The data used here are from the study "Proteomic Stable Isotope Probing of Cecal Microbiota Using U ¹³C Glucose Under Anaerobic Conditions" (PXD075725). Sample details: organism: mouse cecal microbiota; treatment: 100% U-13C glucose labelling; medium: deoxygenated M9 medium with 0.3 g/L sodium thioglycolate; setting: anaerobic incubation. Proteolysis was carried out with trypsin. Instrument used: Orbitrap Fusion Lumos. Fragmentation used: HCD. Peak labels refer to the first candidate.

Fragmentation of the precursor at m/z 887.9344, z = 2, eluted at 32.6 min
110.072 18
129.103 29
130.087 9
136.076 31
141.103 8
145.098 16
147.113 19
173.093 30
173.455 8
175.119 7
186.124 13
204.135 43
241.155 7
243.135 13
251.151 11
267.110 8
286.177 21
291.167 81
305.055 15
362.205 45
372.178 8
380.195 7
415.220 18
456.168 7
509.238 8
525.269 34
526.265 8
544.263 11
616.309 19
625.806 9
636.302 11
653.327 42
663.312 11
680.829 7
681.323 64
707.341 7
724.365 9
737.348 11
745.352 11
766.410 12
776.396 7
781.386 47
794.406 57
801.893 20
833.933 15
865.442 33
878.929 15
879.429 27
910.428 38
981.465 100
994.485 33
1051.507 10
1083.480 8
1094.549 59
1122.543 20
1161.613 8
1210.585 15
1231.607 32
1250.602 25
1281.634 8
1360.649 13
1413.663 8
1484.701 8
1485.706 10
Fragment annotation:
- y(1) +K, 147.113
- y(2) +G, 204.135
- y(3) +S, 291.167
- y(4) +A, 362.205
- y(5) +Y, 525.269
- y(6) +Q, 653.327
- y(7) +A, 724.365
- y(8) +G, 781.386
- y(9) +E, 910.428
- y(10) +A, 981.465
- y(11) +L, 1094.549
- y(12) +H, 1231.607
- y(12)²⁺, 616.309
- y(13) +E, 1360.649
- y(13)²⁺, 680.829
- y(14)²⁺ +E, 745.352
- y(15)²⁺ +L, 801.893
- b(2) +TA, 173.093
- b(3) +L, 286.177
- b(4) +E, 415.220
- b(5) +E, 544.263
- b(6) +H, 681.323
- b(7) +L, 794.406
- b(8) +A, 865.442
- b(9) +E, 994.485
- b(10) +G, 1051.507
- b(11) +A, 1122.543
- b(12) +Q, 1250.602
- b(12)²⁺, 625.806
- b(13) +Y, 1413.663
- b(13)²⁺, 707.341
- b(14) +A, 1484.701
- y(1)-H2O, 129.103
- y(1)-NH3, 130.087
- y(2)-H2O, 186.124
- y(6)-NH3, 636.302
- b(6)-H2O, 663.312
- b(7)-H2O, 776.396
- a(2), 145.098
- a(7), 766.410
- precursor-H2O²⁺, 878.929
- precursor-NH3²⁺, 879.429
- int LE, 243.135
- int HL, 251.151
- int EH, 267.110
- int LEE, 372.178
- int EHL, 380.195
- int LEEH, 509.238
- immonium H, 110.072
- immonium Y, 136.076
- b(14) M+1, 1485.706
Leading candidate: TALEEHLAEGAQYASGK [almost certain]
Modifications: none
Formula: C76H119N21O28
Calculated mass: 1773.8533 Da
Precursor error: +0.5 ppm
Backbone bonds with an ion: 15 of 16
Precursor neutral mass: 1773.854 Da
Residues whose order the peaks leave open: T1-A2